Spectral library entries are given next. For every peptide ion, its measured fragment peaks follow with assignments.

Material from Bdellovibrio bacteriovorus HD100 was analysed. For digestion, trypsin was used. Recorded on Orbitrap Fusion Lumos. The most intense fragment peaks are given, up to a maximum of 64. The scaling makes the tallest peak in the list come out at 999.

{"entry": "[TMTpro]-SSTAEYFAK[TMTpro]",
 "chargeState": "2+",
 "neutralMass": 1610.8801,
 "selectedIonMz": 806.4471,
 "moz": [226.810,226.826,230.170,232.177,233.180,262.151,305.214,364.251,376.252,388.286,392.246,447.287,451.320,477.335,487.321,505.330,522.358,560.372,574.351,580.328,592.362,631.373,647.406,649.381,651.365,657.388,665.414,669.427,673.457,675.399,693.410,734.474,760.490,762.465,778.499,780.403,788.390,788.483,797.438,832.491,915.478,943.469,1032.560,1062.546,1090.533,1133.615,1161.580,1220.642,1307.682,1450.756,1452.743,1453.764,1455.763,1456.772],
 "ab": [22,107,49,13,21,12,49,18,51,14,181,45,62,39,24,142,55,89,36,18,308,38,27,141,24,43,196,33,43,644,999,29,35,49,231,83,11,260,42,31,12,76,17,12,39,10,33,10,22,60,23,30,23,90],
 "assignment": ["","","","","","","cleaved tag","a1","","","b1","","y1","","","y2-NH3","y2","","","b3","","","","","b4","","","y3","","","","","","","","b5","","","precursor-H2O 2+","y4","a6","b6","y6","a7","b7","y7","b8","y8","","","","","",""]}
Posterior probability: 99%

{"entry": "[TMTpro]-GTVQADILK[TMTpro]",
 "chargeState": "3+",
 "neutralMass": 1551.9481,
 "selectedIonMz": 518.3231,
 "moz": [201.123,226.814,226.830,230.170,239.095,272.674,281.680,297.120,298.103,299.061,300.155,305.214,315.130,345.709,362.235,376.287,377.290,381.227,388.288,404.282,405.286,419.258,435.289,445.273,450.318,451.320,463.284,534.357,539.317,544.342,562.352,564.404,579.377,652.399,662.418,674.346,677.487,690.411,744.415,745.205,761.448,773.414,792.512,859.451,863.551,875.474,876.474,989.561,1155.983,1184.421],
 "ab": [86,104,85,65,76,105,129,63,60,50,17,92,100,188,75,21,31,68,55,106,239,41,45,167,46,999,683,145,68,71,856,973,62,41,30,49,112,254,20,18,87,13,78,45,51,16,845,38,17,12],
 "assignment": ["TV internal","","","","","","","","","","ADI internal","cleaved tag","QAD internal","","b1","","","","","","","","a2","b2-H2O","","y1","b2","a3","","b3-H2O","b3","y2","","","a4","","y3","b4","b5-NH3","","b5","","y4","b6-NH3","y5","","b6","b7","",""]}
Posterior probability: 99%

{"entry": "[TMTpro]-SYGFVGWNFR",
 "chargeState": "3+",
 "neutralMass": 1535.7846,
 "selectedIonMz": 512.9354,
 "moz": [120.080,136.075,159.091,175.118,216.112,217.133,219.148,226.813,226.830,230.169,234.123,244.108,245.127,262.118,303.145,305.160,305.213,322.186,358.149,364.252,374.234,388.287,392.246,402.176,406.263,408.191,418.296,419.201,434.255,436.229,451.319,487.248,504.276,527.314,529.327,537.298,547.338,548.334,555.308,564.403,584.332,594.317,611.326,612.330,617.361,622.307,661.385,662.304,679.329,730.400,731.403,758.395,759.397,778.397,780.422,806.417,858.467,915.490,925.468,927.488,1015.668,1155.838,1308.658,1520.301],
 "ab": [446,64,67,106,58,115,21,138,133,22,41,100,52,30,23,40,65,47,35,24,29,32,161,35,12,15,12,90,89,165,30,12,24,41,22,23,50,35,148,23,26,25,56,897,81,203,42,41,999,21,334,29,498,233,224,15,23,18,18,141,12,17,13,12],
 "assignment": ["imm F","imm Y","imm W","y1","GW-CO internal","","","","","","NF-CO internal","GW internal","","NF internal","y4-NH3 2+","y2-NH3","cleaved tag","y2","GWN internal","a1","","","b1","","","","","y3-NH3","","y3","","","","a2","","b2-H2O","","","b2","","a3","b3-H2O","","b3","","y4","","y5-NH3","y5","","a4","","b4","y6","","","b5","b6","y7","","","","",""]}
Posterior probability: 99%